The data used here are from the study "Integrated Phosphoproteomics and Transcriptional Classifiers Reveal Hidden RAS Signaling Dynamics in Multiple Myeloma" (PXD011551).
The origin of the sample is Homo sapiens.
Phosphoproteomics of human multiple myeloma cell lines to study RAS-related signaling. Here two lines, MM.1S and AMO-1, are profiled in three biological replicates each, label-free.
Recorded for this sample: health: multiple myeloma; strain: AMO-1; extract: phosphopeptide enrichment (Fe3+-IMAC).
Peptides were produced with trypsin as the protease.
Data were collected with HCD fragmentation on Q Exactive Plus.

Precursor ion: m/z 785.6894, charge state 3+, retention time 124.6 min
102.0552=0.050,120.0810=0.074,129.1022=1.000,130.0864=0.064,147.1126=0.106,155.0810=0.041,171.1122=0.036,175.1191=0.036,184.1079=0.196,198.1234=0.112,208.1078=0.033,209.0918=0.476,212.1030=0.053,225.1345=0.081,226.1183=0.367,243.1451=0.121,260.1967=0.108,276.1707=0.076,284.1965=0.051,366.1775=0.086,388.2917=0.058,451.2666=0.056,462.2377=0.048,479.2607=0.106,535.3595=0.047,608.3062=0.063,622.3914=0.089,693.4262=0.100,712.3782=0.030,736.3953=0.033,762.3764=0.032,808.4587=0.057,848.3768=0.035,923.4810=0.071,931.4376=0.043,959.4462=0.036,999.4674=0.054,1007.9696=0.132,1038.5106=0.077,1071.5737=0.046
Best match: NKPGPNIES[+79.9663]GNEDDDASFKIK
Posterior probability: 99%
Monoisotopic mass: 2354.0427 Da; Intensity explained: 66%; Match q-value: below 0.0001; Protein: Eukaryotic translation initiation factor 5B (EIF5B, O60841); Residues: 206-226; Protein's organism: Homo sapiens; Residues the ladder does not order: N1-K2, P3-E12
Assigned peaks: 102.0552 imm E | 120.0810 imm F | 129.1022 y1-H2O | 130.0864 y1-NH3 | 147.1126 y1 | 225.1345 b2-H2O | 226.1183 b2-NH3 | 243.1451 b2 | 260.1967 y2 | 366.1775 internal-PGPN | 388.2917 y3 | 479.2607 internal-PGPNI | 535.3595 y4 | 608.3062 internal-PGPNIE | 622.3914 y5 | 693.4262 y6 | 808.4587 y7 | 923.4810 y8 | 959.4462 y18-H3PO4²⁺ | 1007.9696 y19-H3PO4²⁺ | 1038.5106 y9